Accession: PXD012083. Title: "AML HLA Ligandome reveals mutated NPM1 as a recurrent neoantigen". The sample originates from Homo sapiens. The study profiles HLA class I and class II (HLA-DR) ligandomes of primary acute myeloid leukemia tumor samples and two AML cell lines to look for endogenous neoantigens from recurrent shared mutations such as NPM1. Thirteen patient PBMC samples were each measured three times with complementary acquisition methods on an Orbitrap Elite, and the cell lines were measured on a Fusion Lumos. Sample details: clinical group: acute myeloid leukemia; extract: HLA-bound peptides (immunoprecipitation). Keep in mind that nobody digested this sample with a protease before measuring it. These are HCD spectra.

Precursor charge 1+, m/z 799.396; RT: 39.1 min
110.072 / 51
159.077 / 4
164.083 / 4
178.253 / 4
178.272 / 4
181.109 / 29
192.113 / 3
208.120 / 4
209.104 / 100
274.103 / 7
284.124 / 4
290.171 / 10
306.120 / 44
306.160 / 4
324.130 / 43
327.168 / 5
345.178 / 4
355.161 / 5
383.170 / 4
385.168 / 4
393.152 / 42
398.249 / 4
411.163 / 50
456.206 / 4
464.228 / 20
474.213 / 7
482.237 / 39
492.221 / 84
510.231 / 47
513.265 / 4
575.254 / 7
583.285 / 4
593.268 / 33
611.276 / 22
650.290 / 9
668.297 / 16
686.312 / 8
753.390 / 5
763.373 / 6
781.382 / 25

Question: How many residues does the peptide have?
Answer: Residues: 8.

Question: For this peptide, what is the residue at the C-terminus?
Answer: Leucine or isoleucine, L/I.

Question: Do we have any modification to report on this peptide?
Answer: Modifications to report: none.

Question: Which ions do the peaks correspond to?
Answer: y3 at 290.17, b2 at 209.10, b3 at 324.13, b4 at 411.16, b5 at 510.23, b6 at 611.28, b7 at 668.30, b4-H2O at 393.15, b5-H2O at 492.22, b6-H2O at 593.27, b7-H2O at 650.29, a2 at 181.11, a4 at 383.17, a5 at 482.24, a6 at 583.29, parent-H2O at 781.38, int. TG at 159.08, int. ADS at 274.10, int. SVTG at 345.18, imm. H at 110.07

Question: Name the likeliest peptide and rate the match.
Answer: HADSVTGL
ID confidence: 99%

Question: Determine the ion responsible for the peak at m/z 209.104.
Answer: Ion: b2. m/z: 209.104. Corresponds to the first 2 residues (HA), charge 1+.

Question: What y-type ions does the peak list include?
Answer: y3.

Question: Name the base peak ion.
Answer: The ion at m/z 209.104 is b2, corresponding to the first 2 residues (HA), charge 1+.

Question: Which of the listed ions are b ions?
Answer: b2, b3, b4, b5, b6 and b7.